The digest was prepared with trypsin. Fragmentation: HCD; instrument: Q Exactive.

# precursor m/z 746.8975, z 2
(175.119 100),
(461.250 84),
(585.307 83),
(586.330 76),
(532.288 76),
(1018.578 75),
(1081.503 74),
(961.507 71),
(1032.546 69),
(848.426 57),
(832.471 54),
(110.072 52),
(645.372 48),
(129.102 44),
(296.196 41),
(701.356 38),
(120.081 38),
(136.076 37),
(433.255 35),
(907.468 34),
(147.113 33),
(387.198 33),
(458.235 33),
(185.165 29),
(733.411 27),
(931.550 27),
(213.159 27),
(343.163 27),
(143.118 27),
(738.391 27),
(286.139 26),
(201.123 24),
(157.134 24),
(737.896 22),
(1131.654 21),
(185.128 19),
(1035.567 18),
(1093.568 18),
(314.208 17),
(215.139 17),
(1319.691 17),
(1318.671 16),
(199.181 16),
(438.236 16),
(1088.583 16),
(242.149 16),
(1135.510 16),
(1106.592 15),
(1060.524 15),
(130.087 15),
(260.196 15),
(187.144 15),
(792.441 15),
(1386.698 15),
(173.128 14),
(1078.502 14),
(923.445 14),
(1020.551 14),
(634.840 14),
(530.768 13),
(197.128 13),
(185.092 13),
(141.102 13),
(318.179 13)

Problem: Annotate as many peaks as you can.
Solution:
  175.12 y(1)+
  387.20 y(3)+
  458.24 y(4)+
  586.33 y(5)+
  701.36 y(6)+
  848.43 y(7)+
  961.51 y(8)+
  1032.55 y(9)+
  585.31 y(10)++
  634.84 y(11)++
  461.25 b(4)+
  532.29 b(5)+
  645.37 b(6)+
  792.44 b(7)+
  907.47 b(8)+
  1035.57 b(9)+
  1106.59 b(10)+
  1318.67 b(12)+
  1088.58 b(10)-H2O+
  197.13 a(2)+
  296.20 a(3)+
  433.26 a(4)+
  737.90 parent-H2O++
  738.39 parent-NH3++
  157.13 AL-CO internal
  185.13 AL internal
  185.17 LV-CO internal
  213.16 LV internal
  110.07 immonium H
  120.08 immonium F

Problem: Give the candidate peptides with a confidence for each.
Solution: (-17.03)-QLVHALFDKAPDR
Match probability: 99%
Not ruled out: none